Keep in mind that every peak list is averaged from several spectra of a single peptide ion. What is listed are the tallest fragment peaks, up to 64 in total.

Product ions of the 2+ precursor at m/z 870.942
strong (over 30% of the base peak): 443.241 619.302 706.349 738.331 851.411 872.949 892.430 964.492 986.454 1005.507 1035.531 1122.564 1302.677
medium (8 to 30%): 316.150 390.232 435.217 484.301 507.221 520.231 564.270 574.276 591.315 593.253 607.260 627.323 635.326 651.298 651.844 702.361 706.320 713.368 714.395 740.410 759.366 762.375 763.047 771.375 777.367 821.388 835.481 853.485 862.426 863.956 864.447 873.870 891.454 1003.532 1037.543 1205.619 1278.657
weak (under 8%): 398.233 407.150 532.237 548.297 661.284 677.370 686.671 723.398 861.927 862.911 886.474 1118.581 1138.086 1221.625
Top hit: ISDFGVSAIISSSSSQR
Confidence: almost certain
Alternative assignments: -
Modified residues: none; Share of listed intensity explained: 43%; Bond coverage: 10 of 16; Order not shown by the fragments: I1-D3, S13-R17
Assigned peaks: y5 = 564.27, y6 = 651.30, y7 = 738.33, y8 = 851.41, y9 = 964.49, y10 = 1035.53, y11 = 1122.56, y12 = 1221.63, y13 = 1278.66, y14++ = 713.37, b3 = 316.15, b5 = 520.23, b6 = 619.30, b7 = 706.32, b8 = 777.37, b10 = 1003.53, y15-NH3++ = 762.38, b8-H2O = 759.37, a6 = 591.32, precursor-H2O++ = 861.93, precursor-NH3++ = 862.43, internal SDFG = 407.15

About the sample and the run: Sample source (organism): Zea mays. Fragmentation was carried out by CID.